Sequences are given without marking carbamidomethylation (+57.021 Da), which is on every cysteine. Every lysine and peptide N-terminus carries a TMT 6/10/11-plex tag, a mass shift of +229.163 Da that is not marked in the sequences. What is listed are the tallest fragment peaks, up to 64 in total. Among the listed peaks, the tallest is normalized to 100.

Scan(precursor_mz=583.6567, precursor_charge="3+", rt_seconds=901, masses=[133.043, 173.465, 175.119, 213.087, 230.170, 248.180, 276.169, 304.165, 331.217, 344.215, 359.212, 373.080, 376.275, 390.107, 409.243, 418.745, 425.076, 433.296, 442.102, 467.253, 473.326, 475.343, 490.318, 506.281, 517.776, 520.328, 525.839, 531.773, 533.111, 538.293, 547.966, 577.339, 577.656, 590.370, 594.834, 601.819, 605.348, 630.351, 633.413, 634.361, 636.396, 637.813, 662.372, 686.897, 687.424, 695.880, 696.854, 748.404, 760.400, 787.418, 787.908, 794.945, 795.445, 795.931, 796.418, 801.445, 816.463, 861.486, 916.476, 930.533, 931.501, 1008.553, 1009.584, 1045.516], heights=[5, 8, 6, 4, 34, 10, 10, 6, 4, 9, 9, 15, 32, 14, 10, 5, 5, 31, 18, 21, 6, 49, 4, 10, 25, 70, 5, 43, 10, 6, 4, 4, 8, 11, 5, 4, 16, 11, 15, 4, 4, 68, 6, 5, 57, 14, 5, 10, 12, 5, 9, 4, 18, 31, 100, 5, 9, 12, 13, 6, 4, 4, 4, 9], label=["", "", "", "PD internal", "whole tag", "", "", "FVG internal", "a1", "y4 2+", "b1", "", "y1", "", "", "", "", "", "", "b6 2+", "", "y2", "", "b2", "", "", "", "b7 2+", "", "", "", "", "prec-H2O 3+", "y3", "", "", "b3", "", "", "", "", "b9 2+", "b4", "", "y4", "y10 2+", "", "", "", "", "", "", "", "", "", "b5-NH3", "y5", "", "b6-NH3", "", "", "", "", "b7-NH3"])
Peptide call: EFVGRDEPDVK - firm, 99%
Formula: C72[13C]8H127N17[15N]2O24; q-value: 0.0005; Protein: Phosphoglucomutase (CTHT_0010310, G0S0K2); Taxon: Chaetomium thermophilum; Measured neutral mass: 1747.948 Da

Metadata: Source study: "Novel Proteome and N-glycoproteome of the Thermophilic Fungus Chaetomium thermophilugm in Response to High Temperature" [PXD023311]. The biological material was derived from Thermochaetoides thermophila. Protease for the digest: trypsin. The instrument was Q Exactive Plus, and the fragmentation method was HCD.